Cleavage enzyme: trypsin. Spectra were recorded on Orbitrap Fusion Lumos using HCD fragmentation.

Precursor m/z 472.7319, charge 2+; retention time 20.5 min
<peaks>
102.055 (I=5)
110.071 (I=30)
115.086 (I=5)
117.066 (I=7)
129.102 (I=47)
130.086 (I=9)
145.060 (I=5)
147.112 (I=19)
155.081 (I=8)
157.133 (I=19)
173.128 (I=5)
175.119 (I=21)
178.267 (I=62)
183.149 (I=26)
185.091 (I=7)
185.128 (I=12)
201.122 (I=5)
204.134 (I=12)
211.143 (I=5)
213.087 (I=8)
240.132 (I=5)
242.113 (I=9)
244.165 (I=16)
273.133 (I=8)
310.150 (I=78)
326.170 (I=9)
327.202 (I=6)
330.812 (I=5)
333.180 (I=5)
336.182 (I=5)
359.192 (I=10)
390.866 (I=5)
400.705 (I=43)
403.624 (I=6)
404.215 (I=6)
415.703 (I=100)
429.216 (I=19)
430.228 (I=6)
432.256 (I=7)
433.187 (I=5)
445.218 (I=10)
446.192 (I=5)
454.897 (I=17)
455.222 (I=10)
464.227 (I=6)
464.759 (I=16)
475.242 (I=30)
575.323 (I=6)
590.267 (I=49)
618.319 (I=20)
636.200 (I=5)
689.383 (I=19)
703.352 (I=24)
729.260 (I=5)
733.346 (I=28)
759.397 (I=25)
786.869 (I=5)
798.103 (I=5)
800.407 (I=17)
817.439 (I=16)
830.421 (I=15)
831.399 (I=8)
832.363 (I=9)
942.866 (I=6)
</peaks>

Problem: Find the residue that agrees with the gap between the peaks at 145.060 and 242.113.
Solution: The gap equals 97.053 and corresponds to proline (P), which has a residue mass of 97.053.

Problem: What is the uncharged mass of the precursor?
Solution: It comes to 943.449 Da, via (m/z − 1.00728) × 2.

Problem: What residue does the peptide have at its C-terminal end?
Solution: R, that is, arginine.

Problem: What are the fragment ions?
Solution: 175.119 y1 +R, 475.242 y3 +HY, 590.267 y4 +D, 703.352 y5 +I, 800.407 y6 +P, 400.705 y6²⁺, 429.216 y7²⁺ +G, 145.060 b2 +SG, 242.113 b3 +P, 117.066 a2, 326.170 PID internal, 110.071 Imm-H

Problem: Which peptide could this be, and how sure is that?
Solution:
1. SGPIDHYR, 99%

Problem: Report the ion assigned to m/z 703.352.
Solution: What appears at m/z 703.352 is y5, namely the last 5 residues (IDHYR), charge 1+.

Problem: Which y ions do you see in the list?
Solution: y1, y3, y4, y5, y6 and y7.

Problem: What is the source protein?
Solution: Tenascin-R (TNR, A0A096NDK5, Papio anubis), residues 710 to 717.

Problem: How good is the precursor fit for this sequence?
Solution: The m/z calculates to 472.7329, so the error is -2.0 ppm.